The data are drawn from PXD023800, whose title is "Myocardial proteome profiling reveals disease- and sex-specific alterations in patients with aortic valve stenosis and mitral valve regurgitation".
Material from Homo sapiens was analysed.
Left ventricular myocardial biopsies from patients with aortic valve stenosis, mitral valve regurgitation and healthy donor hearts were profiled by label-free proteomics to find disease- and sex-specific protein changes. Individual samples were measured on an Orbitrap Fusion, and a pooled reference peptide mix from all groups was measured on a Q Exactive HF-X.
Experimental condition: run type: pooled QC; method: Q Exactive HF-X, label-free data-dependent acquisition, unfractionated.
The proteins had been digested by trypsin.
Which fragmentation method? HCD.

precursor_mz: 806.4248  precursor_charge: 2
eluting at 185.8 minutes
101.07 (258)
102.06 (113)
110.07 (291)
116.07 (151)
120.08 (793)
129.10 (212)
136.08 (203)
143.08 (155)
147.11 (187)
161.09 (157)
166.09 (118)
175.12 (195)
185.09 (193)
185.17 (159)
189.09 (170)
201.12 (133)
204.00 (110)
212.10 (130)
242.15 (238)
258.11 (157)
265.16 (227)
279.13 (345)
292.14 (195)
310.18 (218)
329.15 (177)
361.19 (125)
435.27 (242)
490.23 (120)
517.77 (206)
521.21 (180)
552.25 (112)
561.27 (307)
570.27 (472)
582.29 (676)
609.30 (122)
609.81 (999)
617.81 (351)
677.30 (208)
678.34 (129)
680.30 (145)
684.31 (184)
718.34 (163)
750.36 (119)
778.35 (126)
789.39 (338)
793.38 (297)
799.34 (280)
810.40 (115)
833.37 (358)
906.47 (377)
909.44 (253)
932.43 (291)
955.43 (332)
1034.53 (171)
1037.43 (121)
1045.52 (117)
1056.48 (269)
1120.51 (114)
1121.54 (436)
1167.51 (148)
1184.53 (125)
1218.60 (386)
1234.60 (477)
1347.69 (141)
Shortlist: {"LEGDHQLIQEALVF": 0.99}
PTMs: none | Chemical formula: C73H114N18O23 | Calculated monoisotopic mass: 1610.8304 Da | Error: +2.9 ppm | Share of listed intensity explained: 32% | Cleavages seen: 8 of 13 | Source protein: Alpha-actinin-2 (ACTN2, P35609) | Protein positions: 695-708 | Species: Homo sapiens | Precursor neutral mass: 1610.835 Da | Order not fixed by the main ion series: L1-Q6
Peak annotations: immonium Q 101.07; immonium E 102.06; immonium H 110.07; immonium F 120.08; y1 166.09; y2 265.16; int(QEA) 329.15; b9^2 517.77; b10^2 582.29; b11-NH3^2 609.30; b11^2 617.81; b6 680.30; b7 793.38; b8 906.47; b9 1034.53; b11 1234.60; b12 1347.69